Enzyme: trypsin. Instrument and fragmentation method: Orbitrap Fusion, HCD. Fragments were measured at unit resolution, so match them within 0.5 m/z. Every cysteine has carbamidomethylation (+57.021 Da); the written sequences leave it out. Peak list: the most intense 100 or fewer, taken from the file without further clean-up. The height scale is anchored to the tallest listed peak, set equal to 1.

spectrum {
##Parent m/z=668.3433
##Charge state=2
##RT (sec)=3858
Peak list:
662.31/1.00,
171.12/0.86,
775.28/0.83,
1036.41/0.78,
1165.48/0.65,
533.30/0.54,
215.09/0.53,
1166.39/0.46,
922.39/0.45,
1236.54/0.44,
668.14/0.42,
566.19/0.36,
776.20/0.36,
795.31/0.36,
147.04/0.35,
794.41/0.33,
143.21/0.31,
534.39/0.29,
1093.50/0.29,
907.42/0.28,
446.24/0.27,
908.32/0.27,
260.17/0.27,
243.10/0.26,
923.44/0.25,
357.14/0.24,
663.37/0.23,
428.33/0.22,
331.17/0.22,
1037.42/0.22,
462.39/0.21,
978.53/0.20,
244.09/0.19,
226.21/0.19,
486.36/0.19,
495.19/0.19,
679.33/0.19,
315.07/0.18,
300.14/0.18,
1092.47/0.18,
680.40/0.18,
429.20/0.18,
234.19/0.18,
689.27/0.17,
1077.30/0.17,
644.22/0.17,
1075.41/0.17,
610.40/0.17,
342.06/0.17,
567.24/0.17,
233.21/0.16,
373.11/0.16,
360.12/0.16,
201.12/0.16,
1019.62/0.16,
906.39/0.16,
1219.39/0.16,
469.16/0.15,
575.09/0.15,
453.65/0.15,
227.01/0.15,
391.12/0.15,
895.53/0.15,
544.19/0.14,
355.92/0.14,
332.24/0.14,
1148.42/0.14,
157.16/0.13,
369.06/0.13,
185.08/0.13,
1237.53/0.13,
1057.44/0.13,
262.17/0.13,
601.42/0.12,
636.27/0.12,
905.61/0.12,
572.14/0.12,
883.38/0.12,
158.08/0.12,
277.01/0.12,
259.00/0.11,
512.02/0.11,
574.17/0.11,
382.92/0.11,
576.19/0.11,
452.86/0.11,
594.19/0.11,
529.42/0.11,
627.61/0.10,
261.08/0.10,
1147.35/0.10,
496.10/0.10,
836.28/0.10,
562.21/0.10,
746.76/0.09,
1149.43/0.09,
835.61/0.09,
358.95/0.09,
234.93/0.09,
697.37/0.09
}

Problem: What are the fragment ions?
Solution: 147.04 y1; 260.17 y2; 446.24 y4; 533.30 y5; 662.31 y6; 775.28 y7; 922.39 y8; 1036.41 y9; 1165.48 y10; 1236.54 y11; 171.12 b2; 300.14 b3; 243.10 y2-NH3; 644.22 y6-H2O; 544.19 b5-NH3; 663.37 y6 isotope; 776.20 y7 isotope; 923.44 y8 isotope; 1037.42 y9 isotope; 1166.39 y10 isotope; 1237.53 y11 isotope

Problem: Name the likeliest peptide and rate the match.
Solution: VAENFLESGELK
How sure: 99%

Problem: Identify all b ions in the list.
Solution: b2 and b3.

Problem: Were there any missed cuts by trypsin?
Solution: It has none.

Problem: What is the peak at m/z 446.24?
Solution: m/z 446.24 corresponds to y4, i.e. the last 4 residues (GELK), charge 1+.